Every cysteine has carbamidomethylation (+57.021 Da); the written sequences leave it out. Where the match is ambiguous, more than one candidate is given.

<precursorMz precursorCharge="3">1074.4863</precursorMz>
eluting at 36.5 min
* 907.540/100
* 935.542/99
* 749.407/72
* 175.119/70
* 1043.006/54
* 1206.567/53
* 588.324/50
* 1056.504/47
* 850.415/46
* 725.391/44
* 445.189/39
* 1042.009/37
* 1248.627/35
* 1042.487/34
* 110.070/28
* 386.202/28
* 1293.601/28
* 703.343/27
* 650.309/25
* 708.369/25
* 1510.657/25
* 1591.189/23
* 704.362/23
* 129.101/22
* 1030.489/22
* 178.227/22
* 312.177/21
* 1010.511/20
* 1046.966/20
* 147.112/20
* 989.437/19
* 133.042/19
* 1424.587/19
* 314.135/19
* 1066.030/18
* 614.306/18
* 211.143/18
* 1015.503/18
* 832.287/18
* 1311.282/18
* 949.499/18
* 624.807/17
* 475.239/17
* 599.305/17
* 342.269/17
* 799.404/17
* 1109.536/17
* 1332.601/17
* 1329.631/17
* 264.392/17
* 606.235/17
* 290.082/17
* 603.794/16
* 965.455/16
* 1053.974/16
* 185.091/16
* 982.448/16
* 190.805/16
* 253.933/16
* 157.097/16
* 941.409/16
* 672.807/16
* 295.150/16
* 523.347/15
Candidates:
#1 QLRPTEPLPSQCCGSGCSPCVFDLYHR: confident
Chemical formula: C135H209N41O43S4
Calculated monoisotopic mass: 3220.4311 Da
Precursor mass error: +1.9 ppm
Bond coverage: 14 of 26
Observed mass: 3220.437 Da
Order not fixed by the main ion series: Q1-E6, P7-L8, P9-C12, C13-S15, G16-C17
Ion assignments: 175.12 = y1, 312.18 = y2, 475.24 = y3, 588.32 = y4, 703.34 = y5, 850.42 = y6, 949.50 = y7, 1109.54 = y8, 1206.57 = y9, 603.79 = y9²⁺, 1293.60 = y10, 1510.66 = y12, 725.39 = b6, 935.54 = b8, 704.36 = b12²⁺, 295.15 = y2-NH3, 708.37 = b6-NH3, 907.54 = a8, 110.07 = imm. H, 133.04 = imm. C(cam)

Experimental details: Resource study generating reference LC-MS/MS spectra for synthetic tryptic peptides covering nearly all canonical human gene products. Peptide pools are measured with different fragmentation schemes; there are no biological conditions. Recorded for this sample: run type: standard. Dissociation method: HCD. The sample consists of synthetic peptides.